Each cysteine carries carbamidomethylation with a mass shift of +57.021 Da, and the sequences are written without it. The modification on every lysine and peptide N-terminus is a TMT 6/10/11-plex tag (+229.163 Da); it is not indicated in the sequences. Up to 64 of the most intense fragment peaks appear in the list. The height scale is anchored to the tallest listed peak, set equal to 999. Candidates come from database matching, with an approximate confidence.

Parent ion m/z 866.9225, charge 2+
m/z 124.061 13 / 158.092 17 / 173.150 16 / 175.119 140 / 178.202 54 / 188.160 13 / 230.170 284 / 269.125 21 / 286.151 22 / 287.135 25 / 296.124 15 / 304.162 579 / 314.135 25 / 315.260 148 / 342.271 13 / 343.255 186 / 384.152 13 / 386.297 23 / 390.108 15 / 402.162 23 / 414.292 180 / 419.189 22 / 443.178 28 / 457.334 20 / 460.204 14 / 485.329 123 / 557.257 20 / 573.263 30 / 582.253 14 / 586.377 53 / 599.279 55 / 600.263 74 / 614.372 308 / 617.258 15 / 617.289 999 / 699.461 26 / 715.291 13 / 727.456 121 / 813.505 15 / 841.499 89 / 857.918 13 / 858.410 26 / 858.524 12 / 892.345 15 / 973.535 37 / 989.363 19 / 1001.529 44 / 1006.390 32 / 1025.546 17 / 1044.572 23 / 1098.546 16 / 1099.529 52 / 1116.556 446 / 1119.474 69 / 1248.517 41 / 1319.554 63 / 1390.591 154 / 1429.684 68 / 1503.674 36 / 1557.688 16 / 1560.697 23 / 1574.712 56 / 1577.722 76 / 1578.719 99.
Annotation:
* 158.09 = y1-NH3
* 175.12 = y1
* 230.17 = cleaved tag
* 286.15 = y2-H2O
* 287.14 = y2-NH3
* 296.12 = DPT-H2O internal
* 304.16 = y2
* 314.14 = DPT internal
* 315.26 = a1
* 343.26 = b1
* 386.30 = a2
* 390.11 = NCD internal
* 402.16 = y3-NH3
* 414.29 = b2
* 419.19 = y3
* 443.18 = PTDE internal
* 457.33 = a3
* 485.33 = b3
* 586.38 = a4
* 599.28 = y5-H2O
* 600.26 = y5-NH3
* 614.37 = b4
* 617.29 = y5
* 699.46 = a5
* 715.29 = y6-NH3
* 727.46 = b5
* 813.51 = a6
* 841.50 = b6
* 857.92 = prec-H2O++
* 858.41 = prec-NH3++
* 892.35 = y7
* 973.54 = a7
* 989.36 = y8-NH3
* 1001.53 = b7
* 1006.39 = y8
* 1098.55 = b8-H2O
* 1099.53 = b8-NH3
* 1116.56 = b8
* 1119.47 = y9
* 1248.52 = y10
* 1319.55 = y11
* 1390.59 = y12
* 1429.68 = b11
Likeliest peptide: IAAELNCDPTDER (99%)
PTMs: only the fixed ones; Chemical formula: C68[13C]4H118N19[15N]O27S; Precursor mass error: +0.2 ppm; Matched intensity: 89%; Species: Mus musculus; Neutral mass: 1731.830 Da

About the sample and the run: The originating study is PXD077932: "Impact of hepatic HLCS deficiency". organism=Mus musculus. The sample: run type: fraction series; material: liver; genotype: Hlcs floxed; time: 24 h fasted; tmt mix: eGFP-injected control and iCre-injected Hlcs liver knockout; fraction: 23. Digestion was done with trypsin. Data were collected with HCD fragmentation on Orbitrap Fusion Lumos.